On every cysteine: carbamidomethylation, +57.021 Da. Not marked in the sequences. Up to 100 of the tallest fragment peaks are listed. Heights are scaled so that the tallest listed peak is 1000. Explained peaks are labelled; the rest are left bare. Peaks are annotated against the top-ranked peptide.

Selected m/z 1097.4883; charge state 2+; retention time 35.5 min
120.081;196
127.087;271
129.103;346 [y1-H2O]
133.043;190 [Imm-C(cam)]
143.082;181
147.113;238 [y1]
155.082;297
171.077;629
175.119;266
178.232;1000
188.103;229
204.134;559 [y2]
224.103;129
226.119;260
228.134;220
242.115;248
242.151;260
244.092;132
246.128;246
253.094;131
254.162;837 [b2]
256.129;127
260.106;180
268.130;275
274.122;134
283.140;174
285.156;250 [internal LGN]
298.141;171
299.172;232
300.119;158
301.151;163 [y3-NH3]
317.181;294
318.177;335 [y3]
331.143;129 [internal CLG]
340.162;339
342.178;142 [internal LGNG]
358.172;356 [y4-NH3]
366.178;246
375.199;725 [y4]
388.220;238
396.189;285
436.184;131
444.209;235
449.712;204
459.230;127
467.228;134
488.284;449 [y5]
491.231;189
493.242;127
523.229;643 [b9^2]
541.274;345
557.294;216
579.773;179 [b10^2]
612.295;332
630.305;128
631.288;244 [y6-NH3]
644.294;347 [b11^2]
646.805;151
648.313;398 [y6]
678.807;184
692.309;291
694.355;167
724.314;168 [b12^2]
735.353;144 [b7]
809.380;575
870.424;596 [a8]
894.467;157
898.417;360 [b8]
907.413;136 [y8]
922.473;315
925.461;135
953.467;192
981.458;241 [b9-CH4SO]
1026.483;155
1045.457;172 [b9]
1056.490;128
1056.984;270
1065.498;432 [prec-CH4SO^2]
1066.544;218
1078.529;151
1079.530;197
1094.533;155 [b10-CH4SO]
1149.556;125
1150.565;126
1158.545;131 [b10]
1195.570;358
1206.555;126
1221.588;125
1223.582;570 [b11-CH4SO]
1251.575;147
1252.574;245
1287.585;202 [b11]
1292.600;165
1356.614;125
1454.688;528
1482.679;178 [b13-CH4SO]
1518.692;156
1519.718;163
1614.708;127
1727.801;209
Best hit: RPHETGGYM[+15.9949]LECVCLGNGK
Chance of being right: 90%
PTMs: oxidation on M9; Elemental formula: C90H144N28O30S3; Monoisotopic mass: 2192.9765 Da; Share of listed intensity explained: 39%; Bond coverage: 13 of 18; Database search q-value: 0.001; Protein: Fibronectin (FN1, P02751); Position in protein: 156-174; Protein's organism: Homo sapiens; Observed mass: 2192.962 Da

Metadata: Sample: Homo sapiens. Recorded for this sample: material: nucleus pulposus; treatment: ex vivo explant culture with heavy arginine and lysine in hypoxia (1% oxygen); time: 7 days; medium: arginine- and lysine-free alpha-MEM with 10% dialysed FBS, Arg6 and Lys4. The sample was digested using trypsin. Measured on Orbitrap Fusion Lumos (HCD).